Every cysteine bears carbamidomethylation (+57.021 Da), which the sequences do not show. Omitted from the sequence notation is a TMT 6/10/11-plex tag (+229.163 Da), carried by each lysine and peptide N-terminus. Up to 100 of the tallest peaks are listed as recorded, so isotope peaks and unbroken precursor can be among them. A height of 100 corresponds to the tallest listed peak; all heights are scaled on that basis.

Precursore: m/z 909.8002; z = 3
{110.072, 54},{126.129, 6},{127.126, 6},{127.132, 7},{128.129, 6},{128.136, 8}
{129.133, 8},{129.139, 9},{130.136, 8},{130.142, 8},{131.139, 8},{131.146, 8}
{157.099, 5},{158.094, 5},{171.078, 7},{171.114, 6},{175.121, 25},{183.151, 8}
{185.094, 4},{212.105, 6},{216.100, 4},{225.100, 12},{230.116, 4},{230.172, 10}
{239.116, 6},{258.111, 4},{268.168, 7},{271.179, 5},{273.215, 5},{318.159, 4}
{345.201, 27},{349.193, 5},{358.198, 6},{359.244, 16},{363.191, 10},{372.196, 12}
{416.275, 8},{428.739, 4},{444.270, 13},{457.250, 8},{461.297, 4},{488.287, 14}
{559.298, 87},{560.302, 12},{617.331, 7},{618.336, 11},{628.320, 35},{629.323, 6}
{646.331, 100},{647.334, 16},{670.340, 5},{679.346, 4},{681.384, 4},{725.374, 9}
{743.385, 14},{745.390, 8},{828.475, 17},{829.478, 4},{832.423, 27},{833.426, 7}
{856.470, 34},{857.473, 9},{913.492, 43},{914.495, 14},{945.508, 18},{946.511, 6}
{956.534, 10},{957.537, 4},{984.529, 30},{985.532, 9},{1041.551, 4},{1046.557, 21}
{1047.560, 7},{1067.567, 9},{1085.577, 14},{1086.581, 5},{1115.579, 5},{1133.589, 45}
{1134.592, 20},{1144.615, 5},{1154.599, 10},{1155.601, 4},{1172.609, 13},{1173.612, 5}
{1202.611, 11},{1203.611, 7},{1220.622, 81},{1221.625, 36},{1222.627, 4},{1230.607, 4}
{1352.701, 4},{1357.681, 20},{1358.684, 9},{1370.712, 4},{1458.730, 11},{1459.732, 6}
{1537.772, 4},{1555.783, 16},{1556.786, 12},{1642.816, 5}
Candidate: DVDSPIGATSPTHSSTLSQEEALR (99%)
Mods: only the fixed ones | Intensity explained: 94% | Bond coverage: 22 of 23 | Precursor neutral mass: 2726.379 Da | Order not fixed by the main ion series: A22-L23
What each peak is: immonium H (110.072), reporter (126.129), reporter (127.126), reporter (127.132), reporter (128.129), reporter (128.136), reporter (129.133), reporter (129.139), reporter (130.136), reporter (130.142), reporter (131.139), reporter (131.146), internal-SP-CO (157.099), y1-NH3 (158.094), internal-IG (171.114), y1 (175.121), internal-SP (185.094), internal-GAT-H2O (212.105), internal-SQ (216.100), internal-HS (225.100), internal-GAT (230.116), whole tag (230.172), internal-TH (239.116), internal-QE (258.111), internal-PIG (268.168), y2-NH3 (271.179), b1 (345.201), y3 (359.244), a2 (416.275), b2 (444.270), y4 (488.287), b3 (559.298), b3 M+1 (560.302), y5 (617.331), a4 (618.336), b4-H2O (628.320), b4-H2O M+1 (629.323), b4 (646.331), b4 M+1 (647.334), y12-H2O(2+) (670.340), y12(2+) (679.346), b5-H2O (725.374), b5 (743.385), y6 (745.390), a6 (828.475), a6 M+1 (829.478), y7 (832.423), y7 M+1 (833.426), b6 (856.470), b6 M+1 (857.473), b7 (913.492), b7 M+1 (914.495), y8 (945.508), y8 M+1 (946.511), a8 (956.534), a8 M+1 (957.537), b8 (984.529), b8 M+1 (985.532), y9 (1046.557), y9 M+1 (1047.560), b9-H2O (1067.567), b9 (1085.577), b9 M+1 (1086.581), y10-H2O (1115.579), y10 (1133.589), y10 M+1 (1134.592), a10 (1144.615), b10-H2O (1154.599), b10-H2O M+1 (1155.601), b10 (1172.609), b10 M+1 (1173.612), y11-H2O (1202.611), y11-H2O M+1 (1203.611), y11 (1220.622), y11 M+1 (1221.625), y11 M+2 (1222.627), b12-H2O (1352.701), y12 (1357.681), y12 M+1 (1358.684), b12 (1370.712), y13 (1458.730), y13 M+1 (1459.732), y14-H2O (1537.772), y14 (1555.783), y14 M+1 (1556.786), y15 (1642.816)

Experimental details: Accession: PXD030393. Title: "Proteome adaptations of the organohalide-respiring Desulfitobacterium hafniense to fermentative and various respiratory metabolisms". This sample is of Desulfitobacterium hafniense DCB-2 origin. Experimental condition: strain: DCB-2; material: cells; extract: OFF-Gel peptide fraction; fraction: 01. Peptides were produced with trypsin as the protease. Fragmentation: HCD; instrument: Orbitrap Fusion Lumos.